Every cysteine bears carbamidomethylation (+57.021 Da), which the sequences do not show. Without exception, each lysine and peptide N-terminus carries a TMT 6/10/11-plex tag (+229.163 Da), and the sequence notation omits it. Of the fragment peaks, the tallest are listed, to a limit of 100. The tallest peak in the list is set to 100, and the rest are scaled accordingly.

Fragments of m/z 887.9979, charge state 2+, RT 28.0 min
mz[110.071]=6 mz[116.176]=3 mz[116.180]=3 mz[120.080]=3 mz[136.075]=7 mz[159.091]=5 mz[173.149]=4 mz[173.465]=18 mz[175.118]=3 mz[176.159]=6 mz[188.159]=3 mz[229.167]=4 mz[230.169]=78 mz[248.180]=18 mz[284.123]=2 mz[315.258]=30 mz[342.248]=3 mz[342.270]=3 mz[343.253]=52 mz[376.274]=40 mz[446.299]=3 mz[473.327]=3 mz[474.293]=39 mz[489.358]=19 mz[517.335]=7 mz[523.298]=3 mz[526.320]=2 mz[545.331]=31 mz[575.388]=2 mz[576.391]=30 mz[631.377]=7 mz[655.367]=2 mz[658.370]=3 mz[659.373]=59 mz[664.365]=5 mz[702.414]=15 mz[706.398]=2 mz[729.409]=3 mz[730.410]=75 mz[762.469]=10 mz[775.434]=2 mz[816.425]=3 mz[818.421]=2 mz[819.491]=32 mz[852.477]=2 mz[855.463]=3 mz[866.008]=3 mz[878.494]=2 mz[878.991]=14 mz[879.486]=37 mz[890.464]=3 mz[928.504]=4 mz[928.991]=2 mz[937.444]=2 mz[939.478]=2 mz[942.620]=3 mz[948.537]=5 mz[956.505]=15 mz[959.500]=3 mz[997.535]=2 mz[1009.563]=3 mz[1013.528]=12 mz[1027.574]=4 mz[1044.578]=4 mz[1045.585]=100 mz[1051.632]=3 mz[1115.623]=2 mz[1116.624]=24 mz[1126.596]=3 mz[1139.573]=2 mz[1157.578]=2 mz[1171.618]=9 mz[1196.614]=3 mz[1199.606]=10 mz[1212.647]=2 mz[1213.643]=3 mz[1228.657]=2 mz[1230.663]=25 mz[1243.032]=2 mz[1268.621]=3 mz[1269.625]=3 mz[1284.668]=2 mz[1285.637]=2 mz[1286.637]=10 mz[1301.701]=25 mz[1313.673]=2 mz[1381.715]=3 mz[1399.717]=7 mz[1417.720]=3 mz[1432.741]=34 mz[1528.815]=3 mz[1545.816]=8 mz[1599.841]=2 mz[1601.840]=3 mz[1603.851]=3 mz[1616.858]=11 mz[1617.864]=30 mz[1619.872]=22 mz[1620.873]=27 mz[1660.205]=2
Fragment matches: 376.274 = y1 +K | 489.358 = y2 +L | 576.391 = y3 +S | 762.469 = y4 +W | 819.491 = y5 +G | 948.537 = y6 +E | 1045.585 = y7 +P | 523.298 = y7 2+ | 1116.624 = y8 +A | 1230.663 = y9 +N | 1301.701 = y10 +A | 1432.741 = y11 +M | 343.253 = b1 +I | 474.293 = b2 +M | 545.331 = b3 +A | 659.373 = b4 +N | 730.410 = b5 +A | 956.505 = b7 +PE | 1013.528 = b8 +G | 1199.606 = b9 +W | 1286.637 = b10 +S | 1399.717 = b11 +L | 1027.574 = y7-H2O | 1212.647 = y9-H2O | 1213.643 = y9-NH3 | 1284.668 = y10-NH3 | 939.478 = b7-NH3 | 1268.621 = b10-H2O | 1381.715 = b11-H2O | 315.258 = a1 | 446.299 = a2 | 517.335 = a3 | 631.377 = a4 | 702.414 = a5 | 928.504 = a7 | 1171.618 = a9 | 878.991 = precursor-H2O 2+ | 879.486 = precursor-NH3 2+ | 284.123 = internal PEG | 159.091 = immonium W | 230.169 = intact tag | 1269.625 = b10-H2O isotope
Peptide call: IMANAPEGWSLK
Posterior probability: 99%
Mass error: -2.3 ppm; Organism: Chaetomium thermophilum; Neutral mass: 1773.981 Da; Order not fixed by the main ion series: none

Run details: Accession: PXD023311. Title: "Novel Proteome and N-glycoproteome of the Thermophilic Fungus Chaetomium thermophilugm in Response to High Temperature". The sample is from Thermochaetoides thermophila. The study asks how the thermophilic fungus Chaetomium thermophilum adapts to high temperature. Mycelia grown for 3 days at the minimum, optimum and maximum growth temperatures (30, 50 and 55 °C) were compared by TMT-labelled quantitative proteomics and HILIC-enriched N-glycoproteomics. Experimental condition: strain: CGMCC 3.17990; material: mycelium; medium: CCM medium; time: 3 days growth; temperature: 30, 50 and 55 °C mixed in one TMT set; fraction: 17. The peptides result from digestion with trypsin. Spectra were recorded on Q Exactive Plus using HCD fragmentation.